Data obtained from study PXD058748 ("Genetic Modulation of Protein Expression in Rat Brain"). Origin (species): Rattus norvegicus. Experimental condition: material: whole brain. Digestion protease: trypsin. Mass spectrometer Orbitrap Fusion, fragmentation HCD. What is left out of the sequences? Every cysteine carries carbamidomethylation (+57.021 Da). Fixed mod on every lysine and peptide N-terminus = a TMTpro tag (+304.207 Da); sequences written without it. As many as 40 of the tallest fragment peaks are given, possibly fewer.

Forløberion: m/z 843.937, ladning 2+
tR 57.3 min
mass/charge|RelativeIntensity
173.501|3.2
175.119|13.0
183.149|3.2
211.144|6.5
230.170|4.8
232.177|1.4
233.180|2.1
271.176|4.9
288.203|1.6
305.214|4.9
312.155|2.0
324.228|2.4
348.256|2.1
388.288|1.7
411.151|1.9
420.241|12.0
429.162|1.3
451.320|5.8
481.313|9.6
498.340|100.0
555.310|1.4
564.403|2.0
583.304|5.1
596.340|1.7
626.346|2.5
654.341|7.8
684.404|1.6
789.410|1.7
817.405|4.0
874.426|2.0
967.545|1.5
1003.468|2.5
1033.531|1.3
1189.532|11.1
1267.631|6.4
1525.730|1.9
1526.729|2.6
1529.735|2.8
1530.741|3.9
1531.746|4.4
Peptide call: DYAYGEADPLIR
Assignment confidence: confident, 99%
Explained intensity: 82% | Cleavages seen: 9 of 11 | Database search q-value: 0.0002 | Taxon: Rattus norvegicus | Observed mass: 1685.859 Da | Stretches of unproven order: A7-D8, P9-L10
Peak annotations: {"175.119": "y1+", "183.149": "internal PL-CO", "211.144": "internal PL", "271.176": "y2-NH3+", "288.203": "y2+", "305.214": "cleaved tag", "324.228": "internal PLI", "420.241": "b1+", "481.313": "y4-NH3+", "498.340": "y4+", "555.310": "a2+", "583.304": "b2+", "596.340": "y5-NH3+", "626.346": "a3+", "654.341": "b3+", "684.404": "y6+", "789.410": "a4+", "817.405": "b4+", "874.426": "b5+", "1003.468": "b6+", "1033.531": "y9+", "1189.532": "b8+", "1267.631": "y11+"}